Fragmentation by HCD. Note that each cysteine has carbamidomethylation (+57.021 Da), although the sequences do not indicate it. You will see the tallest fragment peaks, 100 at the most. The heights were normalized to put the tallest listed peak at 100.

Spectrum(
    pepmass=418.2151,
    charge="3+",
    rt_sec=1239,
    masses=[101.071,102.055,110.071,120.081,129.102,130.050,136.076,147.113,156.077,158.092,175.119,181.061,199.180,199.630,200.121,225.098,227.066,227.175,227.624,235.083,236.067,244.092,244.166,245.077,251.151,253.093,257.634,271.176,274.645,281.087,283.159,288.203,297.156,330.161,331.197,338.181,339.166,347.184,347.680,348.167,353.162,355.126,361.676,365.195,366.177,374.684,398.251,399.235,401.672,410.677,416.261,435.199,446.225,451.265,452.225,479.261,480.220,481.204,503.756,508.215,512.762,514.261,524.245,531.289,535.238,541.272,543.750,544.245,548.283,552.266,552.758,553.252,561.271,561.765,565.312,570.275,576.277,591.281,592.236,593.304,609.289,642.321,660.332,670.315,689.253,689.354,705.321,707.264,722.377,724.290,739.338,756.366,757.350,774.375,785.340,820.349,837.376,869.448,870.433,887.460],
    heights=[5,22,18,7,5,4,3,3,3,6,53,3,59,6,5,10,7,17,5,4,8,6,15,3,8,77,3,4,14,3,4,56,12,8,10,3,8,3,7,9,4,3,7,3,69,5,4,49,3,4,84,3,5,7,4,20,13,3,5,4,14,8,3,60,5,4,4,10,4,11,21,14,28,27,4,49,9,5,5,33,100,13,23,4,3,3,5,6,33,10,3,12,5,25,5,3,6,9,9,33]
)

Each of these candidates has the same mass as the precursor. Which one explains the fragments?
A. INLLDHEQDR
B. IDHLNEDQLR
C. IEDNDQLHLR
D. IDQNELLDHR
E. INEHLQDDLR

Answer B: IDHLNEDQLR. Ion types: b and y; matched: 2 for A, 15 for B, 3 for C, 3 for D and 3 for E.

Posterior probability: 0.99
Identified fragments:
y1 +R: 175.119
y2 +L: 288.203
y3 +Q: 416.261
y4 +D: 531.289
y5 +E: 660.332
y6 +N: 774.375
y7 +L: 887.460
y8^2+ +H: 512.762
y9^2+ +D: 570.275
b3 +IDH: 366.177
b4 +L: 479.261
b5 +N: 593.304
b5^2+: 297.156
b6^2+ +E: 361.676
b7 +D: 837.376
y1-17: 158.092
y2-17: 271.176
y3-18: 398.251
y3-17: 399.235
y3-17^2+: 200.121
y4-17: 514.261
y4-17^2+: 257.634
y5-18: 642.321
y6-18: 756.366
y6-17: 757.350
y7-18: 869.448
y7-17: 870.433
y8-18^2+: 503.756
y9-18^2+: 561.271
y9-17^2+: 561.765
b3-18: 348.167
b5-17: 576.277
b6-17: 705.321
b6-17^2+: 353.162
b7-17: 820.349
b7-17^2+: 410.677
a3: 338.181
a4: 451.265
a5: 565.312
internal DH-28: 225.098
internal ED-18: 227.066
internal NE: 244.092
internal ED: 245.077
internal HL: 251.151
internal DH: 253.093
internal HLN: 365.195
internal DHLN: 480.220
immonium Q: 101.071
immonium E: 102.055
immonium H: 110.071